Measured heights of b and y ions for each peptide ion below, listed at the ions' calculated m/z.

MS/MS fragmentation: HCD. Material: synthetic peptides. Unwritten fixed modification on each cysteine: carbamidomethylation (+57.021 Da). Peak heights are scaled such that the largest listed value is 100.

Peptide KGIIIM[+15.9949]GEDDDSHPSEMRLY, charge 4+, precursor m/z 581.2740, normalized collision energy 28
182.081 → 58 "y(1)"
295.165 → 5 "y(2)"
299.208 → 12 "b(3)"
336.709 → 23 "b(6)++"
365.220 → 3 "b(7)++"
412.292 → 58 "b(4)"
448.221 → 14 "y(7)++"
516.750 → 5 "y(8)++"
525.376 → 100 "b(5)"
560.266 → 14 "y(9)++"
582.307 → 6 "y(4)"
599.907 → 15 "y(15)+++"
617.780 → 13 "y(10)++"
637.601 → 5 "y(16)+++"
672.411 → 11 "b(6)"
675.293 → 19 "y(11)++"
711.349 → 4 "y(5)"
729.433 → 8 "b(7)"
732.807 → 72 "y(12)++"
797.328 → 10 "y(13)++"
825.839 → 80 "y(14)++"
895.434 → 43 "y(7)"
899.356 → 15 "y(15)++"

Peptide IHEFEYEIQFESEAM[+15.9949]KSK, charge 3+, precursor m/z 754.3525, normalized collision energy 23
251.150 → 67 "b(2)"
380.193 → 25 "b(3)"
536.753 → 8 "y(9)++"
600.782 → 8 "y(10)++"
796.387 → 17 "y(7)"
925.430 → 17 "y(8)"
941.432 → 33 "y(15)++"
948.410 → 33 "b(7)"
1005.954 → 100 "y(16)++"
1061.494 → 8 "b(8)"
1072.498 → 25 "y(9)"
1189.552 → 8 "b(9)"

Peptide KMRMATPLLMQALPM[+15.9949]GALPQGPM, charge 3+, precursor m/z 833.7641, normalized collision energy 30
150.058 → 3 "y(1)"
247.111 → 100 "y(2)"
304.133 → 57 "y(3)"
360.188 → 1 "b(6)++"
408.715 → 2 "b(7)++"
432.191 → 5 "y(4)"
465.257 → 7 "b(8)++"
521.799 → 12 "b(9)++"
529.244 → 87 "y(5)"
587.319 → 9 "b(10)++"
618.321 → 3 "b(5)"
642.328 → 8 "y(6)"
651.348 → 14 "b(11)++"
686.867 → 24 "b(12)++"
719.369 → 6 "b(6)"
743.409 → 17 "b(13)++"
770.387 → 1 "y(8)"
791.935 → 1 "b(14)++"
865.453 → 3 "b(15)++"
893.964 → 6 "b(16)++"
929.506 → 25 "b(8)"
986.024 → 25 "b(18)++"
1014.475 → 14 "y(10)"
1042.590 → 10 "b(9)"
1098.580 → 6 "b(20)++"
1127.091 → 8 "b(21)++"
1173.630 → 6 "b(10)"
1301.689 → 3 "b(11)"
1372.726 → 4 "b(12)"
1485.810 → 20 "b(13)"

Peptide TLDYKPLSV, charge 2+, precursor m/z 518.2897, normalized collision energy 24
118.086 → 6 "y(1)"
205.118 → 14 "y(2)"
215.139 → 64 "b(2)"
330.166 → 15 "b(3)"
415.255 → 17 "y(4)"
459.750 → 2 "b(8)++"
467.766 → 6 "y(8)++"
493.229 → 2 "b(4)"
543.350 → 8 "y(5)"
706.413 → 17 "y(6)"
821.440 → 100 "y(7)"
831.461 → 8 "b(7)"
918.493 → 6 "b(8)"
934.524 → 3 "y(8)"

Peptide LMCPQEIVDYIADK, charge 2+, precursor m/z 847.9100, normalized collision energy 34
147.113 → 21 "y(1)"
245.132 → 49 "b(2)"
262.140 → 35 "y(2)"
333.177 → 52 "y(3)"
405.162 → 40 "b(3)"
446.261 → 22 "y(4)"
609.324 → 45 "y(5)"
630.274 → 2 "b(5)"
645.832 → 27 "y(11)++"
724.351 → 44 "y(6)"
725.848 → 13 "y(12)++"
759.316 → 3 "b(6)"
823.420 → 48 "y(7)"
872.400 → 4 "b(7)"
936.504 → 36 "y(8)"
1065.546 → 43 "y(9)"
1193.605 → 16 "y(10)"
1290.658 → 100 "y(11)"
1450.688 → 9 "y(12)"

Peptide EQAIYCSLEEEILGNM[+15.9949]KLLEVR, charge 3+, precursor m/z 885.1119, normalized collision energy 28
175.119 → 6 "y(1)"
258.108 → 19 "b(2)"
274.187 → 11 "y(2)"
329.146 → 30 "b(3)"
403.230 → 6 "y(3)"
442.230 → 7 "b(4)"
509.789 → 1 "y(8)++"
516.314 → 4 "y(4)"
538.300 → 2 "y(9)++"
594.842 → 3 "y(10)++"
605.293 → 2 "b(5)"
629.398 → 4 "y(5)"
651.384 → 2 "y(11)++"
715.905 → 3 "y(12)++"
757.493 → 2 "y(6)"
780.427 → 7 "y(13)++"
844.948 → 11 "y(14)++"
901.490 → 9 "y(15)++"
945.006 → 29 "y(16)++"
1018.571 → 2 "y(8)"
1025.021 → 47 "y(17)++"
1075.593 → 23 "y(9)"
1106.553 → 100 "y(18)++"
1163.095 → 26 "y(19)++"
1188.677 → 9 "y(10)"
1198.614 → 29 "y(20)++"
1301.761 → 4 "y(11)"
1430.804 → 2 "y(12)"
1559.846 → 2 "y(13)"

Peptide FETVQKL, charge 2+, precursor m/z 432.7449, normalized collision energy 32
132.102 → 15 "y(1)"
244.166 → 2 "y(4)++"
260.197 → 100 "y(2)"
277.118 → 77 "b(2)"
367.198 → 2 "b(6)++"
378.166 → 17 "b(3)"
388.255 → 43 "y(3)"
477.234 → 2 "b(4)"
487.324 → 20 "y(4)"
588.372 → 72 "y(5)"
717.414 → 25 "y(6)"
733.388 → 2 "b(6)"

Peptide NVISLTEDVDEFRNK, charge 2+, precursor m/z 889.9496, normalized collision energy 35
147.113 → 5 "y(1)"
214.119 → 100 "b(2)"
261.156 → 3 "y(2)"
327.203 → 27 "b(3)"
414.235 → 10 "b(4)"
417.257 → 3 "y(3)"
564.325 → 18 "y(4)"
626.794 → 4 "y(10)++"
683.336 → 5 "y(11)++"
693.368 → 31 "y(5)"
726.852 → 5 "y(12)++"
783.394 → 5 "y(13)++"
808.395 → 18 "y(6)"
907.463 → 33 "y(7)"
1022.490 → 26 "y(8)"
1151.533 → 21 "y(9)"
1252.580 → 56 "y(10)"
1365.664 → 23 "y(11)"
1452.697 → 61 "y(12)"
1565.781 → 23 "y(13)"